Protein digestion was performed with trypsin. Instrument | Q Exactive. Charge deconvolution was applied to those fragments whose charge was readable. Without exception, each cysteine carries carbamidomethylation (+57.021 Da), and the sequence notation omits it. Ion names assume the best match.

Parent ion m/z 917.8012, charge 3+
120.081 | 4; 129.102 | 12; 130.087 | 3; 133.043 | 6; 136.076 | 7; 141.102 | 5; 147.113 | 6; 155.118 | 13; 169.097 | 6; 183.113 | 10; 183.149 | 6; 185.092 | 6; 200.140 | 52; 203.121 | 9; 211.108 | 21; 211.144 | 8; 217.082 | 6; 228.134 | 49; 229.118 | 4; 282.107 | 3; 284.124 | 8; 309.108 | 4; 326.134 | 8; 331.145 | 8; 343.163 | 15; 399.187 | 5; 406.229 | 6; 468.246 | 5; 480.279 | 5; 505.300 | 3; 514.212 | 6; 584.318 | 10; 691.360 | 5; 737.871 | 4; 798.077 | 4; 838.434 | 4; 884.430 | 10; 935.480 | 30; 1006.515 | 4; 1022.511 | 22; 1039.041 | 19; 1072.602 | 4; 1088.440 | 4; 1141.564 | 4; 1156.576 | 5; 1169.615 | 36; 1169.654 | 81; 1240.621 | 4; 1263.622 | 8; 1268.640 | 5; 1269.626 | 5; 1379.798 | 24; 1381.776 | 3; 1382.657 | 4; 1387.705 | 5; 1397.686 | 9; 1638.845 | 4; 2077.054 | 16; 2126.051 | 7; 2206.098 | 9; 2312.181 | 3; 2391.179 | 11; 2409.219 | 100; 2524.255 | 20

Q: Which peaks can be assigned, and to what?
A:
| m/z | ion |
|---|---|
| 147.11 | y1 +K |
| 406.23 | y4 +TSA |
| 505.30 | y5 +V |
| 691.36 | y7 +GE |
| 838.43 | y8 +F |
| 935.48 | y9 +P |
| 468.25 | y9^2+ |
| 1022.51 | y10 +S |
| 1268.64 | y12 +VF |
| 1397.69 | y13 +E |
| 1638.85 | y15 +LK |
| 2126.05 | y19 |
| 2312.18 | y21 +SV |
| 1156.58 | y21^2+ |
| 2409.22 | y22 +P |
| 2524.26 | y23 +D |
| 228.13 | b2 +NL |
| 343.16 | b3 +D |
| 129.10 | y1-H2O |
| 130.09 | y1-NH3 |
| 2391.18 | y22-H2O |
| 211.11 | b2-NH3 |
| 326.13 | b3-NH3 |
| 200.14 | a2 |
| 185.09 | internal-PS |
| 229.12 | internal-LD |
| 399.19 | internal-DPSV |
| 514.21 | internal-PSVDD |
| 120.08 | F immonium |

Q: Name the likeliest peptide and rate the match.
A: NLDPSVDDEKLKEVFSPFGEVTSAK
Estimated confidence: 0.90
Close rivals: n/a